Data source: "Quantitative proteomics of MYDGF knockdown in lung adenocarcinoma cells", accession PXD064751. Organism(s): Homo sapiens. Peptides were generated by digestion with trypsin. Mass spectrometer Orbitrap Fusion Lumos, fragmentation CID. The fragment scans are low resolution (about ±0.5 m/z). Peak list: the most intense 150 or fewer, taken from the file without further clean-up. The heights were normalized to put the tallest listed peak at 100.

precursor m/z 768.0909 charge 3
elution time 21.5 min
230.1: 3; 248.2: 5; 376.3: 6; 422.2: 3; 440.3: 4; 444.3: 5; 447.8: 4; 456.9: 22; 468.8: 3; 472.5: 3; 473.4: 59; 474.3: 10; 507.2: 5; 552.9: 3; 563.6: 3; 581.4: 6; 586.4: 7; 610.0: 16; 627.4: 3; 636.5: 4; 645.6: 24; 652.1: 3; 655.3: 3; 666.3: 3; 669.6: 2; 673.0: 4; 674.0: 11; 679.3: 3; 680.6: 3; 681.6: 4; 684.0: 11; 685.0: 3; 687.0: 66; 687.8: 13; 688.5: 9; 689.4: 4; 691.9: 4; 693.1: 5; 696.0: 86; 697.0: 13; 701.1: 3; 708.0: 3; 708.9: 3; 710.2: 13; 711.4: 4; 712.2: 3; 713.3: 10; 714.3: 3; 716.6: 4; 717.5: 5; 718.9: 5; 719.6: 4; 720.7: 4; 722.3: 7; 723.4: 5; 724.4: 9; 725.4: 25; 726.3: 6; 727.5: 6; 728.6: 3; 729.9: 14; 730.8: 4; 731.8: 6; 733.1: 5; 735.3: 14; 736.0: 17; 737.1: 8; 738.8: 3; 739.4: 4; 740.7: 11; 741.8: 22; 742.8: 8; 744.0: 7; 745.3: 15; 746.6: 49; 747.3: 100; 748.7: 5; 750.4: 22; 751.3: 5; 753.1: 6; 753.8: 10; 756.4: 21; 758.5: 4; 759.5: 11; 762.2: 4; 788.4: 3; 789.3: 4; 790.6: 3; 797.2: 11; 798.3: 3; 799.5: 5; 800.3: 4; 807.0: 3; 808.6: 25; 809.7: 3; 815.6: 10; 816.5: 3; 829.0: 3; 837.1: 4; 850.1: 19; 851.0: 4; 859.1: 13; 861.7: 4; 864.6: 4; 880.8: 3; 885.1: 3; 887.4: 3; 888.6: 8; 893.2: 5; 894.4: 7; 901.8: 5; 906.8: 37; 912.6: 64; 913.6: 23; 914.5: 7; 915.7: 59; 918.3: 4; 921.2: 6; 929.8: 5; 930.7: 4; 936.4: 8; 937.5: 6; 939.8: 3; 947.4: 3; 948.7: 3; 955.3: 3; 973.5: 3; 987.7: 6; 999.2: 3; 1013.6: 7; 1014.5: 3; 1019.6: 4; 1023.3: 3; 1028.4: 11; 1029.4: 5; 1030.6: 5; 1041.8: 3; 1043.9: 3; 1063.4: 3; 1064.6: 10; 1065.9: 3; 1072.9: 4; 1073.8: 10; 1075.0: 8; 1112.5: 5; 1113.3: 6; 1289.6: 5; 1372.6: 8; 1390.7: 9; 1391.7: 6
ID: [TMT6plex]-VN[Deamidated]HEPEPAGGATPGATLPK[TMT6plex] (prob. 98%)
PTMs: a TMT 6/10/11-plex tag on the N-terminus, deamidation on N2 and a TMT 6/10/11-plex tag on K19 | Error: +6.0 ppm | Cleavages seen: 12 of 18 | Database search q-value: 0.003 | Species: Homo sapiens | Order taken from the database: V1-N2, H3-E4, P5-E6, P7-G10
Explained peaks: y1 at 376.3 | y2 at 473.4 | y3 at 586.4 | y5 at 758.5 | y6 at 815.6 | y7 at 912.6 | y7 2+ at 456.9 | y8 at 1013.6 | y13 2+ at 684.0 | y15 2+ at 797.2 | b2 at 444.3 | b4 at 710.2 | b6 at 936.4 | b10 2+ at 610.0 | b11 at 1289.6 | b11 2+ at 645.6 | b12 at 1390.7 | b12 2+ at 696.0 | b15 2+ at 808.6 | b16 2+ at 859.1 | b17 2+ at 915.7 | b12-H2O 2+ at 687.0 | b16-H2O 2+ at 850.1 | b17-H2O 2+ at 906.8 | y2 iso1 at 474.3 | b4 iso1 at 711.4 | y6 iso1 at 816.5 | y7 iso1 at 913.6 | b6 iso1 at 937.5 | y8 iso1 at 1014.5 | b12 iso1 at 1391.7